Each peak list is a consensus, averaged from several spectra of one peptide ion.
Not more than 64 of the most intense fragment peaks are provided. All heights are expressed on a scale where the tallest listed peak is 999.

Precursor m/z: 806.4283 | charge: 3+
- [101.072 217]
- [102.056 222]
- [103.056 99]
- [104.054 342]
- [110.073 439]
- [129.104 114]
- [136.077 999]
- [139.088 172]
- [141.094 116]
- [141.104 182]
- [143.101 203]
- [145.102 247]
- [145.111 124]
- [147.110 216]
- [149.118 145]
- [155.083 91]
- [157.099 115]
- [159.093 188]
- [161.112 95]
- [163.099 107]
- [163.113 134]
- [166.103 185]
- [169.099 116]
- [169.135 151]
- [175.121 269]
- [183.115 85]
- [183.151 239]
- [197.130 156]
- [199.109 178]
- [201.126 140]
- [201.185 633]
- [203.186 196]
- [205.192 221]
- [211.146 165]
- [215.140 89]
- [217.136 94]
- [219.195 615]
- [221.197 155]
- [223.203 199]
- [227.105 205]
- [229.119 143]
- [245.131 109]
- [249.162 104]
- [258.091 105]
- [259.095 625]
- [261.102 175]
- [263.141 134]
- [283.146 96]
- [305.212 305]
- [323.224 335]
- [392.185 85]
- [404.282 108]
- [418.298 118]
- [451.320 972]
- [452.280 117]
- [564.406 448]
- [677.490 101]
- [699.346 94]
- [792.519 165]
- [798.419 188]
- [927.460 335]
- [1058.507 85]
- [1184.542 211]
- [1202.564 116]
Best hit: (itraq8)-FC(cam)SVEMGSFYLDIIK(itraq8), 0.99
Chemical formula: C97[13C]14H173N23[15N]2O30S2 | Intensity explained: 34% | Bond coverage: 10 of 14 | Taxon: Escherichia coli | Order taken from the database: C2-S3, G7-S8, F9-L11
Fragment matches:
imm(E): 102.056
imm(M): 104.054
imm(Y): 136.077
tag ion: 305.212
YLD internal: 392.185
y1: 451.320
b1: 452.280
y2: 564.406
y3: 677.490
b3: 699.346
y4: 792.519
b4: 798.419
b5: 927.460
b6: 1058.507
b8-H2O: 1184.542
b8: 1202.564

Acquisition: The sample under study is from Escherichia coli. Fragmentation was done with HCD.